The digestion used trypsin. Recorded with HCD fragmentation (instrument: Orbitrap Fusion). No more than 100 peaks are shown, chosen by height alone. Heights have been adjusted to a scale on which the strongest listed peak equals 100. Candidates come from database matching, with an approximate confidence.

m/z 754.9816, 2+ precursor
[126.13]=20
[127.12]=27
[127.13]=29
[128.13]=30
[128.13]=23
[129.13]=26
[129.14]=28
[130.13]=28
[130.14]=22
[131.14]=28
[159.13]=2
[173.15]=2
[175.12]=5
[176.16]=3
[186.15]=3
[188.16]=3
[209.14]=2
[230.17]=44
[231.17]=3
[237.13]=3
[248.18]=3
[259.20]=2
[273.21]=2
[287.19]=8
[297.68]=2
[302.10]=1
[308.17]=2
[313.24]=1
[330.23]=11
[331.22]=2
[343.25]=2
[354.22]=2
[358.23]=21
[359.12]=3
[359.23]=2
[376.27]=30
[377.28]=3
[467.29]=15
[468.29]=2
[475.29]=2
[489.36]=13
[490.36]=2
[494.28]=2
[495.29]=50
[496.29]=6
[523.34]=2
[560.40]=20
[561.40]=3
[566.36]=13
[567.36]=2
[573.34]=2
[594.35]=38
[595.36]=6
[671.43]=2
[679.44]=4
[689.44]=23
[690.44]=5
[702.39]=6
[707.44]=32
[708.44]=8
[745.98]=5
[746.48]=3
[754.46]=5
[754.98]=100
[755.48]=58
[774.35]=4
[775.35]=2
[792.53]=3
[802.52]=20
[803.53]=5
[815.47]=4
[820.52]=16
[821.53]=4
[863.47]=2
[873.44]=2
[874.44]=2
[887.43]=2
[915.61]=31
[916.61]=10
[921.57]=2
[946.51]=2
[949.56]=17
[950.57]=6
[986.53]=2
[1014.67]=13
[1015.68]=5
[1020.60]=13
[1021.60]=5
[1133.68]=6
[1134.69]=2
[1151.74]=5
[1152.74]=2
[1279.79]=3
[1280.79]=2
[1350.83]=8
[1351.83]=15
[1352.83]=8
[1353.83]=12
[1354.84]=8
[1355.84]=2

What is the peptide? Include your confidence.
#1 [+229.1629]-GAHVLIEALK[+229.1629] [almost certain, 99%]

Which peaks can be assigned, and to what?
376.27 -> y1, 489.36 -> y2, 560.40 -> y3, 689.44 -> y4, 802.52 -> y5, 915.61 -> y6, 1014.67 -> y7, 1151.74 -> y8, 287.19 -> b1, 358.23 -> b2, 495.29 -> b3, 594.35 -> b4, 707.44 -> b5, 354.22 -> b5²⁺, 820.52 -> b6, 949.56 -> b7, 475.29 -> b7²⁺, 1020.60 -> b8, 1133.68 -> b9, 671.43 -> y4-H2O, 259.20 -> a1, 330.23 -> a2, 467.29 -> a3, 566.36 -> a4, 679.44 -> a5, 792.53 -> a6, 921.57 -> a7, 745.98 -> p-H2O²⁺, 754.98 -> p²⁺, 209.14 -> internal-HV-CO, 237.13 -> internal-HV, 308.17 -> internal-AHV, 230.17 -> cleaved tag, 126.13 -> tag reporter, 127.12 -> tag reporter, 127.13 -> tag reporter, 128.13 -> tag reporter, 128.13 -> tag reporter, 129.13 -> tag reporter, 129.14 -> tag reporter, 130.13 -> tag reporter, 130.14 -> tag reporter, 131.14 -> tag reporter, 231.17 -> cleaved tag isotope, 359.23 -> b2 isotope, 377.28 -> y1 isotope, 468.29 -> a3 isotope, 490.36 -> y2 isotope, 496.29 -> b3 isotope, 561.40 -> y3 isotope, 567.36 -> a4 isotope, 595.36 -> b4 isotope, 690.44 -> y4 isotope, 708.44 -> b5 isotope, 746.48 -> p-H2O²⁺ isotope, 755.48 -> p²⁺ isotope, 803.53 -> y5 isotope, 821.53 -> b6 isotope, 916.61 -> y6 isotope, 950.57 -> b7 isotope, 1015.68 -> y7 isotope, 1021.60 -> b8 isotope, 1134.69 -> b9 isotope, 1152.74 -> y8 isotope